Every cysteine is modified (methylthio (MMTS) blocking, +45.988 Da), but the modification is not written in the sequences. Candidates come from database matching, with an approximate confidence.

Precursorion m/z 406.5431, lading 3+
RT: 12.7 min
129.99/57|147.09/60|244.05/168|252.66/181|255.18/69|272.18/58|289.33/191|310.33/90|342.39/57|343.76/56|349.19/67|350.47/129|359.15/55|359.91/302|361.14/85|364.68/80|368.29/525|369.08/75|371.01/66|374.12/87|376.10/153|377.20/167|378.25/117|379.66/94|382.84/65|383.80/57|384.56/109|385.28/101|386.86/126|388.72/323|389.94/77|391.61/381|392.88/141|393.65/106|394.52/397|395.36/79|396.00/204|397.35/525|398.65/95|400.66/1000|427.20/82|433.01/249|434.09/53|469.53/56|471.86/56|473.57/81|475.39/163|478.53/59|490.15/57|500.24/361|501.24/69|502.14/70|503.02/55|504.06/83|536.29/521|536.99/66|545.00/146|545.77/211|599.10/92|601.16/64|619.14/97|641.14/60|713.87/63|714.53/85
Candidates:
#1 DRVEVDKNDK (0.99)
Modifications: none
Monoisotopic mass: 1216.6048 Da
Precursor mass error: +2.2 ppm
Bonds covered: 7 of 9
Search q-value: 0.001
Source protein: Heat shock protein 90 (hsp-90, Q18688)
Protein's organism: Caenorhabditis elegans
Neutral mass: 1216.607 Da
Stretches of unproven order: V3-E4, N8-D9
Interpreted peaks:
129.99/57 [none]|147.09/60 [y1]|244.05/168 [a2 or y2-H2O]|252.66/181 [y4++]|255.18/69 [b2-NH3]|272.18/58 [b2]|289.33/191 [none]|310.33/90 [y5++]|342.39/57 [none]|343.76/56 [none]|349.19/67 [none]|350.47/129 [none]|359.15/55 [y3-NH3]|359.91/302 [y6++]|361.14/85 [none]|364.68/80 [none]|368.29/525 [y9+++]|369.08/75 [none]|371.01/66 [none]|374.12/87 [none]|376.10/153 [y3]|377.20/167 [none]|378.25/117 [none]|379.66/94 [none]|382.84/65 [none]|383.80/57 [none]|384.56/109 [none]|385.28/101 [none]|386.86/126 [none]|388.72/323 [none]|389.94/77 [none]|391.61/381 [none]|392.88/141 [none]|393.65/106 [none]|394.52/397 [none]|395.36/79 [none]|396.00/204 [none]|397.35/525 [none]|398.65/95 [none]|400.66/1000 [precursor-H2O+++]|427.20/82 [none]|433.01/249 [none]|434.09/53 [none]|469.53/56 [none]|471.86/56 [none]|473.57/81 [none]|475.39/163 [none]|478.53/59 [none]|490.15/57 [none]|500.24/361 [b4]|501.24/69 [b4 M+1]|502.14/70 [none]|503.02/55 [none]|504.06/83 [none]|536.29/521 [b9++]|536.99/66 [none]|545.00/146 [none]|545.77/211 [none]|599.10/92 [none]|601.16/64 [none]|619.14/97 [y5]|641.14/60 [none]|713.87/63 [none]|714.53/85 [b6]

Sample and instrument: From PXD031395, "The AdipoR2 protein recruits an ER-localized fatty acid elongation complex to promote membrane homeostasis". Species in the dataset: Caenorhabditis elegans and Homo sapiens. Digestion of the proteins employed trypsin. Fragmented by CID. The fragment scans are low resolution (about ±0.5 m/z).